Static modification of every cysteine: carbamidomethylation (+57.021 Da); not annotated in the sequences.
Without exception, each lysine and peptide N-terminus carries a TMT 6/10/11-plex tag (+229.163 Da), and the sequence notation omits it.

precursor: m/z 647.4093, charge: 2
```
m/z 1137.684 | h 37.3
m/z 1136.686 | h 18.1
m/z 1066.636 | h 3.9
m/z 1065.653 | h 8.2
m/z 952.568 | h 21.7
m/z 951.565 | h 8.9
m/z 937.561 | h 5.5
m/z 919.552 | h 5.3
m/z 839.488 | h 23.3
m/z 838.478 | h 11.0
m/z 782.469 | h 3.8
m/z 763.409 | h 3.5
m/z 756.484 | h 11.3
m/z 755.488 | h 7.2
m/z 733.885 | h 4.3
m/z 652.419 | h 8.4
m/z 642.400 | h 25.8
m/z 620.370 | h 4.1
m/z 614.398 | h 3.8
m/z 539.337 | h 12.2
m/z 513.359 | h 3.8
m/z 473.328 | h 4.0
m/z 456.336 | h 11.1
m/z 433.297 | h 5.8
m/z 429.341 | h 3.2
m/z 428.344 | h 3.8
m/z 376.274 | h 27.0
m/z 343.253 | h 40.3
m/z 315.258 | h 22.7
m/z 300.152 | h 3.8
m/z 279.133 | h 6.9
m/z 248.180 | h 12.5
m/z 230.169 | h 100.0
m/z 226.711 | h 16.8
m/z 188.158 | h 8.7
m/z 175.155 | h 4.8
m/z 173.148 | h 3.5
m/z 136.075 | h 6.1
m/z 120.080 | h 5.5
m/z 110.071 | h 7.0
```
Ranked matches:
#1 LIGELYK	99%
PTMs: only the fixed ones
Elemental formula: C56[13C]8H106N10[15N]2O15
Theoretical neutral mass: 1292.8110 Da
Error: -5.3 ppm
Intensity explained: 56%
Backbone bonds with an ion: 6 of 6
Fragment annotation: 230.17 [cleaved tag]; 343.25 [b1]; 376.27 [y1]; 642.40 [b4]; 315.26 [a1]; 539.34 [y2]; 456.34 [b2]; 838.48 [y5]; 951.57 [y6]; 652.42 [y3]; 755.49 [b5]; 136.08 [imm(Y)]; 428.34 [a2]; 300.15 [internal IGE]; 513.36 [b3]; 614.40 [a4]

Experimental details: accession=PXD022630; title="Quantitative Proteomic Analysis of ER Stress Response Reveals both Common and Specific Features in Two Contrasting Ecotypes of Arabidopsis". This one is from Arabidopsis thaliana. Conditions of this sample: material: whole seedlings. Proteolytic enzyme: trypsin. Instrument = Q Exactive; fragmentation = HCD.